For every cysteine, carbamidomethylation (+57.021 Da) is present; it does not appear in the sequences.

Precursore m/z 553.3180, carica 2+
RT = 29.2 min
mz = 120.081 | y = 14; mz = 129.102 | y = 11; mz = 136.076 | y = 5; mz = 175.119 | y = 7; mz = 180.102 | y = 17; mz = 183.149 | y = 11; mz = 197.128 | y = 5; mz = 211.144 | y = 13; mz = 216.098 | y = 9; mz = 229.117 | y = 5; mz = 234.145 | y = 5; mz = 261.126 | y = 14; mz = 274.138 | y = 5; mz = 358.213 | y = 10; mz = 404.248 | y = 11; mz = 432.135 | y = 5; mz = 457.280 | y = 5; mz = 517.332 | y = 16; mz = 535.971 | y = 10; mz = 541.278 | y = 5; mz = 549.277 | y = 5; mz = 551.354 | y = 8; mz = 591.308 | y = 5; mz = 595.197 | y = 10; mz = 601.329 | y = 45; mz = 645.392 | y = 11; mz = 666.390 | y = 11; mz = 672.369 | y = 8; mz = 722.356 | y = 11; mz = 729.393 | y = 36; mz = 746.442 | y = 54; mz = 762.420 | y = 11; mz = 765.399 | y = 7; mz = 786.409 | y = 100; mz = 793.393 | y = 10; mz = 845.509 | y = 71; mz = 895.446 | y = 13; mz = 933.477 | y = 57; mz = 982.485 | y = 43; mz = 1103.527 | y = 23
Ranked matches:
#1 LM[Oxidation]VTQLGLSK - 99%
Molecular formula: C48H88N12O15S | Calculated mass: 1104.6213 Da | Precursor mass error: +0.1 ppm | Bonds covered: 6 of 9 | Source protein: AAA+ ATPase domain-containing protein (CHLRE_12g485800v5, A8IL08) | Residues: 613-622 | Order not shown by the fragments: L1-M2, G7-L8, S9-K10
Assignments: y1-H2O at 129.102, b2-CH4SO at 197.128, y2 at 234.145, b2 at 261.126, y4 at 404.248, y5 at 517.332, y6 at 645.392, y7 at 746.442, y8 at 845.509

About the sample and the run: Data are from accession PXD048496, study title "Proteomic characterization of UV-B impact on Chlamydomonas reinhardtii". The sample analysed here came from Chlamydomonas reinhardtii. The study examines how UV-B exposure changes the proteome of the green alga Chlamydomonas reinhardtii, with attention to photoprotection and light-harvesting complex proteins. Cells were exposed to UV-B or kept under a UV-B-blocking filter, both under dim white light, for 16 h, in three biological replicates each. The sample: material: cells, membrane-enriched pellet; treatment: control (UV-B blocked); time: 16 h; medium: High Salt Medium. The protein sample was treated with trypsin for digestion. Instrument | Q Exactive HF.